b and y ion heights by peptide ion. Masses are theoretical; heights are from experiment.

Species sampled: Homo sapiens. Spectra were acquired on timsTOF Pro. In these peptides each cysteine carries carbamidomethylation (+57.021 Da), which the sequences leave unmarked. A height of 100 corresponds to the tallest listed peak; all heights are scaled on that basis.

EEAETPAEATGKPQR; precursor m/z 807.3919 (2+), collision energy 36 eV
686.394 (int. 100) y6
1155.612 (int. 85) y11
757.432 (int. 76) y7
528.325 (int. 73) y4
400.230 (int. 72) y3
857.352 (int. 71) b8
459.172 (int. 64) b4
1054.564 (int. 58) y10
585.347 (int. 57) y5
1284.654 (int. 56) y12
560.220 (int. 54) b5
330.130 (int. 43) b3
728.310 (int. 41) b7
886.474 (int. 35) y8
259.092 (int. 34) b2
1029.437 (int. 34) b10
1214.554 (int. 30) b12
957.511 (int. 29) y9

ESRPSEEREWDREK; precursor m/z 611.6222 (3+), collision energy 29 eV
730.842 (int. 100) y11 2+
574.278 (int. 53) y8 2+
486.231 (int. 50) b8 2+
779.356 (int. 50) b12 2+
686.310 (int. 44) b6
509.757 (int. 36) y7 2+
1018.506 (int. 28) y7
701.305 (int. 28) b11 2+
373.183 (int. 23) b3
432.257 (int. 19) y3
557.268 (int. 17) b5
862.405 (int. 7) y6

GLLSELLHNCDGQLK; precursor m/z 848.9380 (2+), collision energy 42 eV
260.197 (int. 100) y2
613.356 (int. 90) b6
1437.679 (int. 74) b13
1084.520 (int. 71) y9
560.304 (int. 56) y5
445.277 (int. 52) y4
971.436 (int. 50) y8
726.440 (int. 44) b7
371.229 (int. 40) b4
834.377 (int. 34) y7
720.334 (int. 32) y6
1197.604 (int. 32) y10
500.271 (int. 29) b5
1326.647 (int. 29) y11
284.197 (int. 25) b3
863.499 (int. 19) b8
977.541 (int. 12) b9

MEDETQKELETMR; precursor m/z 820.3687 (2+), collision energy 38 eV
778.376 (int. 100) y6
536.250 (int. 95) y4
261.090 (int. 83) b2
862.361 (int. 71) b7
649.334 (int. 68) y5
376.117 (int. 64) b3
407.207 (int. 64) y3
606.208 (int. 55) b5
906.471 (int. 54) y7
1135.578 (int. 49) y9
306.159 (int. 42) y2
734.266 (int. 30) b6
505.160 (int. 29) b4
1034.530 (int. 28) y8
991.404 (int. 14) b8
1104.488 (int. 13) b9

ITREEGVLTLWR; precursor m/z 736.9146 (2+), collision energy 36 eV
474.282 (int. 100) y3
973.547 (int. 67) y8
500.283 (int. 62) b4
1112.631 (int. 60) b10
688.414 (int. 52) y5
686.347 (int. 50) b6
361.198 (int. 46) y2
999.547 (int. 46) b9
844.504 (int. 37) y7
629.325 (int. 36) b5
371.240 (int. 29) b3
787.482 (int. 14) y6
575.330 (int. 13) y4
898.499 (int. 12) b8
1102.589 (int. 12) y9